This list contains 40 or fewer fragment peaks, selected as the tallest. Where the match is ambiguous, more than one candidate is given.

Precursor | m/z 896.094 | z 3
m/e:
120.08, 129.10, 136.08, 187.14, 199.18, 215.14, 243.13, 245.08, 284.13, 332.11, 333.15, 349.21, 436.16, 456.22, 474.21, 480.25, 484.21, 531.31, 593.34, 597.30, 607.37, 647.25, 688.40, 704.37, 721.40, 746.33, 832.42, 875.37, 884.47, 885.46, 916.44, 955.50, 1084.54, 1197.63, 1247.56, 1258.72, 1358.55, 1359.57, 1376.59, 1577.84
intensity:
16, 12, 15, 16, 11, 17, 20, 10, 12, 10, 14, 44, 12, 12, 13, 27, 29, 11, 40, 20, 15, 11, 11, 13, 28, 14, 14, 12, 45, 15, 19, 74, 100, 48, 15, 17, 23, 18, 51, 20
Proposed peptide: ESN(+0.98)GLIDSVTDDEILEAYQLMTTK
Confidence: 0.85
Modifications: deamidation on N3
Monoisotopic mass: 2685.2579 Da
Explained intensity: 73%
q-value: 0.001
Residues the ladder does not order: E1-N3, G4-V9, T10-D12, T22-K24
Explained peaks: {"129.10": "y1-H2O", "136.08": "imm Y", "215.14": "EI-CO internal", "243.13": "EI internal", "245.08": "DE internal", "332.11": "b3", "349.21": "y3", "480.25": "y4", "484.21": "b5-H2O", "593.34": "y5", "597.30": "b6-H2O", "704.37": "y6-NH3", "721.40": "y6", "884.47": "y7", "916.44": "b9", "955.50": "y8", "1084.54": "y9", "1197.63": "y10", "1247.56": "b12", "1358.55": "b13-H2O", "1359.57": "b13-NH3", "1376.59": "b13"}

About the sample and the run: The sample comes from Staphylococcus aureus. 100 µg protein reduced (DTT), alkylated (iodoacetamide), trypsin digested, C18 cleaned; 500 ng on 50 cm PepMap C18 nanoLC, 155 min gradient; Orbitrap Fusion Lumos DDA, HCD, MS1 120k, MS2 30k. The sample was digested using trypsin. The measurements were made on Orbitrap Fusion Lumos.